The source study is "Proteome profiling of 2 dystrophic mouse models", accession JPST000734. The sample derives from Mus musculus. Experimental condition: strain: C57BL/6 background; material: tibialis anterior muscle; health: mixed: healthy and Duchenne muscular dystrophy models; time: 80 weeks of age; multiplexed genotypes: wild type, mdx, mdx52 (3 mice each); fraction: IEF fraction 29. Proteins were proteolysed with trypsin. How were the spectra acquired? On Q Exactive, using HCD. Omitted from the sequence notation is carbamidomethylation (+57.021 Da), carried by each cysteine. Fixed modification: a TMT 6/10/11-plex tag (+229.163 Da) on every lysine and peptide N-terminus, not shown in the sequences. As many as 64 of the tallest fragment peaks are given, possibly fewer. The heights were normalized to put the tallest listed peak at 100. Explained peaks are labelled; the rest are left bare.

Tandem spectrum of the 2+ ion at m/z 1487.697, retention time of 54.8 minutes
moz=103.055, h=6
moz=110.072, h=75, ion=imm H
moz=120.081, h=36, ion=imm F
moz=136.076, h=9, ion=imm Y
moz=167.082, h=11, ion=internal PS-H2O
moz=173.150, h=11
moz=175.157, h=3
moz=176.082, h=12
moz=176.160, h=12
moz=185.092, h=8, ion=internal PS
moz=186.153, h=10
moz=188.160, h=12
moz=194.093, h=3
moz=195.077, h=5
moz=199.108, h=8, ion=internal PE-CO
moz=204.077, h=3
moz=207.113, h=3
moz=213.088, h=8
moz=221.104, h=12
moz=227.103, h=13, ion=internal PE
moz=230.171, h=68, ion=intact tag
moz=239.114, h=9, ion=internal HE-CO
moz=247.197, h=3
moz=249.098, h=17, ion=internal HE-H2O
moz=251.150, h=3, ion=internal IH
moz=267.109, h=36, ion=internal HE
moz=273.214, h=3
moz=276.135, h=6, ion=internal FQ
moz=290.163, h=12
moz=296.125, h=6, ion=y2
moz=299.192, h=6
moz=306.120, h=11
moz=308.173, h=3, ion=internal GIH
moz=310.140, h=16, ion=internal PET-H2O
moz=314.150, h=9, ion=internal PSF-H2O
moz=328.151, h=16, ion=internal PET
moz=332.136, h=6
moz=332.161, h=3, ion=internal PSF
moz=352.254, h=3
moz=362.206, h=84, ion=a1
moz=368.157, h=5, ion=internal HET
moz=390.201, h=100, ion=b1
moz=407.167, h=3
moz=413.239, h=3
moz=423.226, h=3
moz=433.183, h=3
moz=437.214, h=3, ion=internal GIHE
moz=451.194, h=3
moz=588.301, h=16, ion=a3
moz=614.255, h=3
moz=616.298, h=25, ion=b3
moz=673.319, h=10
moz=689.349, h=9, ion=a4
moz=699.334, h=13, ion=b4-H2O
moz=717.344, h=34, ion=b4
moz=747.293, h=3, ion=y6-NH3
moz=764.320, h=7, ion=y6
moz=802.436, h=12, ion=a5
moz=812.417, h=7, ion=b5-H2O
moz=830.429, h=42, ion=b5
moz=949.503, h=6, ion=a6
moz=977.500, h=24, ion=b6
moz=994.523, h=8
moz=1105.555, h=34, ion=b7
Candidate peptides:
1. CPETLFQPSFIGM(+15.99)ESAGIHETTYN - strong
Mods: oxidation on M13
Theoretical neutral mass: 2973.3728 Da
Bonds covered: 8 of 23
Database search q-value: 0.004
Cleavage: one end was not made by the enzyme